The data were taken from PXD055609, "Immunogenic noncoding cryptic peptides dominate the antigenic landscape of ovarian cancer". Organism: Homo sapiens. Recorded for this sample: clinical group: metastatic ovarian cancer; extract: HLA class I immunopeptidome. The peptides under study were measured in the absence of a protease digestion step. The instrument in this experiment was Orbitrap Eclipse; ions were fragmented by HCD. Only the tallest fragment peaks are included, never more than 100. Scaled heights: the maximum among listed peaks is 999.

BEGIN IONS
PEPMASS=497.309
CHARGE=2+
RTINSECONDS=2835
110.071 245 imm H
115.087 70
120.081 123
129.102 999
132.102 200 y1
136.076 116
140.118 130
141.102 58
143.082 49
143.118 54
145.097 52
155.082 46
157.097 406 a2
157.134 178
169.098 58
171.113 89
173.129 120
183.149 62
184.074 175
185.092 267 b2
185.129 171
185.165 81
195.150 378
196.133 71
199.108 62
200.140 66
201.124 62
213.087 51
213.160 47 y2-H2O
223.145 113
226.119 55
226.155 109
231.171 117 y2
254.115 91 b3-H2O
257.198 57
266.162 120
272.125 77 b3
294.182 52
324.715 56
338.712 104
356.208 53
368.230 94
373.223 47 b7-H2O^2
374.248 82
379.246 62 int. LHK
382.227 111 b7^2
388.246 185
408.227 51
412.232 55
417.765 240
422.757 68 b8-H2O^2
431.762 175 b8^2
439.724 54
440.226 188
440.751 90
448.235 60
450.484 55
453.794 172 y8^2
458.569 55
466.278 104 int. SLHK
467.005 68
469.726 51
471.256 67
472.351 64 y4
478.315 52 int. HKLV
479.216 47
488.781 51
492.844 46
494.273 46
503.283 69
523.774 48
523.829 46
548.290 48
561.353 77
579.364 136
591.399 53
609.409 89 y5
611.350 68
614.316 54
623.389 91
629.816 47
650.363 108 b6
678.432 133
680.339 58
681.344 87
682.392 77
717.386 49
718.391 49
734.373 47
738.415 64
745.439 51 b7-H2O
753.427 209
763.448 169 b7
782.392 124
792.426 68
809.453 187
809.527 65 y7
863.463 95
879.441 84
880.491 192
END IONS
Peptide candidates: {"SPSLHKLVL": "confident, 99%"}
Formula: C46H80N12O12; Theoretical neutral mass: 992.6019 Da; Explained intensity: 26%; Bond coverage: 8 of 8; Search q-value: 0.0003; Species: Homo sapiens; Measured neutral mass: 992.603 Da; Order taken from the database: none